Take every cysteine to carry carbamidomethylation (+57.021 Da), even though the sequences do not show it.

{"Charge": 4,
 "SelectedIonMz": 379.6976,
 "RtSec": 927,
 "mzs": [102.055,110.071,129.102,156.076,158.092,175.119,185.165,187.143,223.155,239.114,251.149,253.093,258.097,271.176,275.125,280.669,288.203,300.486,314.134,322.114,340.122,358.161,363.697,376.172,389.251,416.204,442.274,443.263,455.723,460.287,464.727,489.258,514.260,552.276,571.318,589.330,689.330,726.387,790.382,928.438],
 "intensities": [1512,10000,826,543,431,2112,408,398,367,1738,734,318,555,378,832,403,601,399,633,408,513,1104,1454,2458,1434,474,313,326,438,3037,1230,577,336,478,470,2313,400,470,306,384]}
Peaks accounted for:
- 175.119: y1
- 288.203: y2
- 389.251: y3
- 460.287: y4
- 589.330: y5
- 726.387: y6
- 363.697: y6^2
- 928.438: y8
- 464.727: y8^2
- 514.260: y9^2
- 239.114: b2
- 376.172: b3
- 489.258: b4
- 790.382: b7
- 158.092: y1-17
- 271.176: y2-17
- 442.274: y4-18
- 443.263: y4-17
- 571.318: y5-18
- 455.723: y8-18^2
- 358.161: b3-18
- 223.155: internal-HL-28
- 251.149: internal-HL
- 253.093: internal-DH
- 275.125: internal-HH
- 322.114: internal-SDH-18
- 340.122: internal-SDH
- 102.055: E immonium
- 110.071: H immonium
Interpretation: THHLVSDHEATLR (almost certain, 99%)
PTMs: none; Precursor error: +1.5 ppm; Share of listed intensity explained: 87%; Backbone bonds with an ion: 10 of 12; Observed mass: 1514.761 Da; Residues the ladder does not order: T1-H2, S6-D7

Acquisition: Biological source: Homo sapiens. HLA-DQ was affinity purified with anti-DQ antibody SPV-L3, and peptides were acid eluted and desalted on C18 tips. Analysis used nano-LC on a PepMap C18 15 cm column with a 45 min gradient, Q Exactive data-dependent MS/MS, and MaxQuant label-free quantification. Sample conditions: strain: EBV-transformed B-lymphoblastoid cell line; material: cells; medium: RPMI with 10% fetal calf serum; extract: HLA-DQ bound peptides, anti-DQ affinity purification and acid elution; method: nano-LC C18, Q Exactive data-dependent acquisition, positive mode. Fragmentation type: HCD.